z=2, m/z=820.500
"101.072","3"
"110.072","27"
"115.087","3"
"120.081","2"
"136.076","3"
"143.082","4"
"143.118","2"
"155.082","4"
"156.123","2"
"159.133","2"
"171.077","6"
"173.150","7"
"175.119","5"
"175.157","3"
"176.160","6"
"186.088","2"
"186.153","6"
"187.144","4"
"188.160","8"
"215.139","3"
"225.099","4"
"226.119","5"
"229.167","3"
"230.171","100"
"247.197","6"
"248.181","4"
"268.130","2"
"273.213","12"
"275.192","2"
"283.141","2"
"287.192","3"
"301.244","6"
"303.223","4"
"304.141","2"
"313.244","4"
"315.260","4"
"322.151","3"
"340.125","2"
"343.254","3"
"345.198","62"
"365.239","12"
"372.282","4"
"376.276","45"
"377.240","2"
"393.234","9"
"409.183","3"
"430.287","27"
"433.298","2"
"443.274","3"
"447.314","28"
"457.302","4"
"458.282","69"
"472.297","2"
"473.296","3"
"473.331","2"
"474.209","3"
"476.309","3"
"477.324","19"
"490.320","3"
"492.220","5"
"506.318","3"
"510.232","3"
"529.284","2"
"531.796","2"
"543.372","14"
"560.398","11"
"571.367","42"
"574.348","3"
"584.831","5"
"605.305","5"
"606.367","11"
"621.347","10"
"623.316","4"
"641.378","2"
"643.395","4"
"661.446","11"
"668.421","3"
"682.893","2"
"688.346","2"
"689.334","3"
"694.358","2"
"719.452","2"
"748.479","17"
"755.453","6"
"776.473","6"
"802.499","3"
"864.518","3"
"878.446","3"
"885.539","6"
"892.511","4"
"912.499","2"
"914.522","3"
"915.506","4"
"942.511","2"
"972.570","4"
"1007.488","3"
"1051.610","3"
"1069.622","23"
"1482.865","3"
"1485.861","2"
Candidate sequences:
* (+229.16)-DLLPSHSTIAK(+229.16)	99%
Elemental formula: C68[13C]8H128N16[15N]2O21
Cleavages seen: 10 of 10
Protein match: Methylcrotonoyl-CoA carboxylase subunit alpha, mitochondrial (Mccc1, Q99MR8)
Residues: 491-501
Neutral mass: 1638.985 Da
Order taken from the database: none
Peak annotations:
- 230.171: whole tag
- 458.282: b(2)
- 345.198: b(1)
- 376.276: y(1)
- 571.367: b(3)
- 447.314: y(2)
- 110.072: immonium H
- 430.287: a(2)
- 1069.622: y(8)
- 748.479: y(5)
- 543.372: a(3)
- 661.446: y(4)
- 560.398: y(3)
- 885.539: y(6)
- 755.453: b(5)
- 972.570: y(7)
- 187.144: int TI-CO
- 623.316: int PSHSTI
- 892.511: b(6)
- 225.099: int SH
- 1051.610: y(8)-H2O
- 510.232: int PSHST
- 215.139: int TI
- 864.518: a(6)
- 322.151: int PSH
- 668.421: b(4)
- 443.274: y(6)++
- 409.183: int PSHS
- 304.141: int PSH-H2O
- 531.796: b(8)-H2O++

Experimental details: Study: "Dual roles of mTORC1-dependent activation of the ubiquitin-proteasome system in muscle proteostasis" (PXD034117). Sample species: Mus musculus. Experimental condition: material: skeletal muscle. The proteins had been digested by trypsin. MS used: Q Exactive HF.